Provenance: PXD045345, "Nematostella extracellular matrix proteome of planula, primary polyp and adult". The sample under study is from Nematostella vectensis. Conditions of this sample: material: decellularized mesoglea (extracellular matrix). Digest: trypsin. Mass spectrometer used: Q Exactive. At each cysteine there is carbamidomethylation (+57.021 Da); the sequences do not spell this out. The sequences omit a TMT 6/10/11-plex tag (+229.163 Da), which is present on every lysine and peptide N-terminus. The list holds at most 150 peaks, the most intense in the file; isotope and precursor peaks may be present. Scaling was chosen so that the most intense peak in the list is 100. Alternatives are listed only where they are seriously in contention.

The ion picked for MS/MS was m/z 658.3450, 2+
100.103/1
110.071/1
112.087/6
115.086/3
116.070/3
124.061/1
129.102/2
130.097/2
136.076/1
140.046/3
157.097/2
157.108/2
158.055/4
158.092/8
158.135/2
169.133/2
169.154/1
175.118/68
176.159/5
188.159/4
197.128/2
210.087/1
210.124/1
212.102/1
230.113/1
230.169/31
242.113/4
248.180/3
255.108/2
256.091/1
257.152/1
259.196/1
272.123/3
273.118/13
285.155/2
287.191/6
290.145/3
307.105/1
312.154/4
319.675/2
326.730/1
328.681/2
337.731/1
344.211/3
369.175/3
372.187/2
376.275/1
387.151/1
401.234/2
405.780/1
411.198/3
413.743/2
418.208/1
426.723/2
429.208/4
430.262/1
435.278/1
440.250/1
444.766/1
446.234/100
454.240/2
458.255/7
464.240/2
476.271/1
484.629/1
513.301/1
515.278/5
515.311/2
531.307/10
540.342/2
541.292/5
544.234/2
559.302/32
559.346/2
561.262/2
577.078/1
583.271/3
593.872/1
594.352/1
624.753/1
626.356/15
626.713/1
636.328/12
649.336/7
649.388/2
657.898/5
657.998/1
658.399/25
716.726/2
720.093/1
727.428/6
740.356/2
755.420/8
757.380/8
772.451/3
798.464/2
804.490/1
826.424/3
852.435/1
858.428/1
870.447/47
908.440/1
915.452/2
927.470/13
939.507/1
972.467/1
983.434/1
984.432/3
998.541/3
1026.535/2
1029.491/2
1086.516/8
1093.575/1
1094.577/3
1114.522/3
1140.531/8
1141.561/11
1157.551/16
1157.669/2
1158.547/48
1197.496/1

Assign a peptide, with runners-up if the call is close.
GGGGTPVDGVDR 99%

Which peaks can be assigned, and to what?
175.118 y1, 290.145 y2, 446.234 y4, 561.262 y5, 757.380 y7, 858.428 y8, 915.452 y9, 972.467 y10, 1029.491 y11, 287.191 b1, 344.211 b2, 401.234 b3, 458.255 b4, 559.302 b5, 755.420 b7, 870.447 b8, 927.470 b9, 1026.535 b10, 1141.561 b11, 157.108 y1-H2O, 158.092 y1-NH3, 273.118 y2-NH3, 372.187 y3-NH3, 429.208 y4-NH3, 544.234 y5-NH3, 740.356 y7-NH3, 541.292 b5-H2O, 852.435 b8-H2O, 259.196 a1, 430.262 a4, 531.307 a5, 727.428 a7, 998.541 a10, 649.336 p-H2O(2+), 129.102 int. GV-CO, 157.097 int. GV, 169.133 int. PV-CO, 197.128 int. PV, 272.123 int. VDG, 312.154 int. PVD, 369.175 int. PVDG, 387.151 int. DGVD, 583.271 int. PVDGVD, 112.087 imm R-NH3, 230.169 whole tag

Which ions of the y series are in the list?
y1, y2, y4, y5, y7, y8, y9, y10 and y11.

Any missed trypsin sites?
The peptide contains none.